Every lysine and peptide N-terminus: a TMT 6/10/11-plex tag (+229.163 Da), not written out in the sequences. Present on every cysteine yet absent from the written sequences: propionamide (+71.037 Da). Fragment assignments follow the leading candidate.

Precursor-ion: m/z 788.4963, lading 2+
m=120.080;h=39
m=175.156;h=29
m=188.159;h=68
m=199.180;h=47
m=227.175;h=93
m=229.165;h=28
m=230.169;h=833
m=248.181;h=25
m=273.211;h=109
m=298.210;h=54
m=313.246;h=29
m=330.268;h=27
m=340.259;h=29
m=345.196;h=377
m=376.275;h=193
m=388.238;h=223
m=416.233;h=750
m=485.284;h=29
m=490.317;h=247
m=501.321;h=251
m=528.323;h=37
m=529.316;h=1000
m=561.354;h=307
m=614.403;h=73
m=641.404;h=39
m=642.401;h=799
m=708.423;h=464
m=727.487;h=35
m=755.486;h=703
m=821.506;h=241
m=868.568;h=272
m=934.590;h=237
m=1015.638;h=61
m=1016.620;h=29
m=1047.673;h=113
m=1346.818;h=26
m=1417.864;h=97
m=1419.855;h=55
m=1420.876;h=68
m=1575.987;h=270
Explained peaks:
ion	m/z
b3	529.316
tag ion	230.169
b4	642.401
b2	416.233
b5	755.486
y4	708.423
b1	345.196
y3	561.354
b6	868.568
precursor	1575.987
a3	501.321
y2	490.317
y5	821.506
y6	934.590
a2	388.238
y1	376.275
y7	1047.673
int II	227.175
a4	614.403
b7	1015.638
int AII	298.210
int II-CO	199.180
imm(F)	120.080
a5	727.487
int IIL	340.259
Best candidate: DAIILIFANK - 0.95
Calculated mass: 1574.9802 Da; Error: -1.3 ppm; Cleavages seen: 9 of 9; Order not fixed by the main ion series: none

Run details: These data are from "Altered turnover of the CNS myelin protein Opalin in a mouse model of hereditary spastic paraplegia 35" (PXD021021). The specimen is from Mus musculus. Conditions of this sample: material: brain myelin; mixed conditions: wild type and FA2H knockout at 6, 13 and 17 months. The proteins were cleaved with trypsin. Which instrument? LTQ Orbitrap Velos. Note that fragments of known charge are reported as if singly charged.